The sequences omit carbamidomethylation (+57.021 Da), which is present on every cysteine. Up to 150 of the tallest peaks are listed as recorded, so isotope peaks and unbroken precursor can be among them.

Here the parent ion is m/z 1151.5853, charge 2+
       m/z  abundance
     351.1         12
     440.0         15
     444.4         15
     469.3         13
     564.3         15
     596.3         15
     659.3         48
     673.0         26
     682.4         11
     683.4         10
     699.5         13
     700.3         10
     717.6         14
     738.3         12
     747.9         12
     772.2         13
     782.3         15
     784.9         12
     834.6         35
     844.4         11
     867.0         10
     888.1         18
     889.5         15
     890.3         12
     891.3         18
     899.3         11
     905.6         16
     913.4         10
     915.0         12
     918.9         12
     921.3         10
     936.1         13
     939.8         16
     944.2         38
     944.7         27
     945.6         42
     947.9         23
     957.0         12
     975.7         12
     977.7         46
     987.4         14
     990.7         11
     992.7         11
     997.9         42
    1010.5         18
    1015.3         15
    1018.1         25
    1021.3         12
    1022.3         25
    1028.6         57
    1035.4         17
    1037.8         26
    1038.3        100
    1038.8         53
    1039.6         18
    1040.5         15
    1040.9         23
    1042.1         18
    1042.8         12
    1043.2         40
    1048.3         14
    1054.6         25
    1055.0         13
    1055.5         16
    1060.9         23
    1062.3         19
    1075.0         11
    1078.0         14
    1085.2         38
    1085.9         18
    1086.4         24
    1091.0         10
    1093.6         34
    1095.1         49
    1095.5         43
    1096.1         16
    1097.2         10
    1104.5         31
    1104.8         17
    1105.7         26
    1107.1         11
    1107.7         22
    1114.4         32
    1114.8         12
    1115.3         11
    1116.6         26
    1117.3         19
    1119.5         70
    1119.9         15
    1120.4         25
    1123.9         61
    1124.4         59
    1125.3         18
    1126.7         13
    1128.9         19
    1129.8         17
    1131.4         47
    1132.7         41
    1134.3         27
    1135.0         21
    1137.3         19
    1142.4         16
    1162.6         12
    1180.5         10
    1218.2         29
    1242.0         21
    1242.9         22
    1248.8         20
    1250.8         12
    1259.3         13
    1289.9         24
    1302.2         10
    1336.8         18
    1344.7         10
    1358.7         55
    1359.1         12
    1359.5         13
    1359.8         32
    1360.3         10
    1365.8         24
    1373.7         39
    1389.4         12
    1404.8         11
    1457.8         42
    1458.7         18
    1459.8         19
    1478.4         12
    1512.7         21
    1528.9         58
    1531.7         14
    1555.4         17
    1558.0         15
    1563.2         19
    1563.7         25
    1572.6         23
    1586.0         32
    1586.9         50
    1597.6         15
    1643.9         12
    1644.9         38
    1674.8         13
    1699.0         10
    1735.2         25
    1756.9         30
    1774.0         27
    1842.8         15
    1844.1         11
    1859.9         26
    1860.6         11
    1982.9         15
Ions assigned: 1528.9 [y16] | 1358.7 [y14] | 659.3 [y7] | 1457.8 [y15] | 1586.0 [y17] | 944.7 [b10] | 1054.6 [y11] | 1248.8 [b13] | 1459.8 [b15] | 1458.7 [y15+i] | 1842.8 [y20] | 444.4 [y4] | 717.6 [b7] | 699.5 [b7-H2O] | 1643.9 [b17] | 1699.0 [y18]
Candidate peptides:
  KFALSGIGAVGCSPNALAGSPDGR - 90%
Mods: only the fixed ones | Calculated monoisotopic mass: 2301.1536 Da | Intensity explained: 13% | Cleavages seen: 10 of 23 | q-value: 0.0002 | Measured neutral mass: 2301.156 Da

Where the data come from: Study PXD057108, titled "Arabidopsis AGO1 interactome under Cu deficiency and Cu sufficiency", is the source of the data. Source species: Arabidopsis thaliana. Recorded for this sample: strain: Col-0; material: seedlings; time: 12 days growth; extract: Strep-Tactin affinity purification of TST-AGO1 complexes. Protein cleavage by trypsin. Instrument used: Orbitrap Fusion. Fragmentation used: CID. The fragment scans are low resolution (about ±0.5 m/z).